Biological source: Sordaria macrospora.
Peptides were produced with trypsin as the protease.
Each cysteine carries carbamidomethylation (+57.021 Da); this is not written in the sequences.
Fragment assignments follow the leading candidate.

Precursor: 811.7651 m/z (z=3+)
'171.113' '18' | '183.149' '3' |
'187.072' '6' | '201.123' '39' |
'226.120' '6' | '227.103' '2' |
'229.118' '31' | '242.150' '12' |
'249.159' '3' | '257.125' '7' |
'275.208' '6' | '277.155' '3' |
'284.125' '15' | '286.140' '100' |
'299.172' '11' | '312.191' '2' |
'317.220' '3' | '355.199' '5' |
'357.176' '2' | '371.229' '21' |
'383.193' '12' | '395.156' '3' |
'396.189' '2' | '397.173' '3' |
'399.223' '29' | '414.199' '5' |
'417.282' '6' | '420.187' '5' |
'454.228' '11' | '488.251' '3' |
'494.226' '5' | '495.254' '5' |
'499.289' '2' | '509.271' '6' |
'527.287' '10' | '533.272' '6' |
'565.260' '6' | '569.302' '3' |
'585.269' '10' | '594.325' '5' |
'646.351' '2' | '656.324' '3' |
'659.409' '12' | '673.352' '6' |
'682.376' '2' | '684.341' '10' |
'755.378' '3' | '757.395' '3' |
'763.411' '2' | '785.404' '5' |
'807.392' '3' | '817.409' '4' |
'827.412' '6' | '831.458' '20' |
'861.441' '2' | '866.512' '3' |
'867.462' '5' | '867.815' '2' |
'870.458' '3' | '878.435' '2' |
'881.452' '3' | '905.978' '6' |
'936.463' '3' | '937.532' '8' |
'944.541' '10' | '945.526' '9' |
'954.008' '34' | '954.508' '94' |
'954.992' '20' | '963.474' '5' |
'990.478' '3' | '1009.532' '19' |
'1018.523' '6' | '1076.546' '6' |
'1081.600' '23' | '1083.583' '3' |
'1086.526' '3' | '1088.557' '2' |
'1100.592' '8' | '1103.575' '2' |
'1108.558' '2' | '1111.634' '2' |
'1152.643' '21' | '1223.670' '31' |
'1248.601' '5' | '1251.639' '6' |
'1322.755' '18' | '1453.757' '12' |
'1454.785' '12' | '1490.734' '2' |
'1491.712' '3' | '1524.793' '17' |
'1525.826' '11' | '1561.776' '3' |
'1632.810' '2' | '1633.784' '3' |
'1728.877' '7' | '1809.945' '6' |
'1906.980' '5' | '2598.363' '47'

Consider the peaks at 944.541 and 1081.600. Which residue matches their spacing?
The two peaks differ by 137.059; this matches histidine (H), residue mass 137.059.

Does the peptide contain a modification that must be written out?
No.

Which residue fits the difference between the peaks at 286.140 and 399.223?
The step is 113.083; leucine or isoleucine (L/I) has residue mass 113.084 and matches it.

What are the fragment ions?
* 275.208 = y2 +KK
* 417.282 = y4 +AA
* 659.409 = y6 +LE
* 831.458 = y8 +GD
* 944.541 = y9 +L
* 1081.600 = y10 +H
* 1152.643 = y11 +A
* 1223.670 = y12 +A
* 1322.755 = y13 +V
* 1809.945 = y18
* 954.008 = y19++ +P
* 229.118 = b2 +DL
* 286.140 = b3 +G
* 399.223 = b4 +L
* 527.287 = b5 +Q
* 1009.532 = y20-NH3++
* 509.271 = b5-H2O
* 963.474 = b10-NH3
* 201.123 = a2
* 371.229 = a4
* 499.289 = a5
* 171.113 = int. LG
* 187.072 = int. GE
* 226.120 = int. QP
* 242.150 = int. LQ
* 284.125 = int. PGE
* 299.172 = int. GLQ
* 357.176 = int. GEVA
* 383.193 = int. PGEV
* 454.228 = int. PGEVA
* 585.269 = int. PGEVAM

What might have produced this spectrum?
DLGLQPGEVAMVAAHLGDLEAAKK
ID confidence: 0.99
Likely co-fragmented peptide: GAQYLLPPNSVVYLGGVGDDKYAAILHDAVK [z=4] - b3 257.125, y3 317.220, b4 420.187, b5 533.272, y5 569.302, b6 646.351, y8 866.512, b9 954.508, y25 2598.363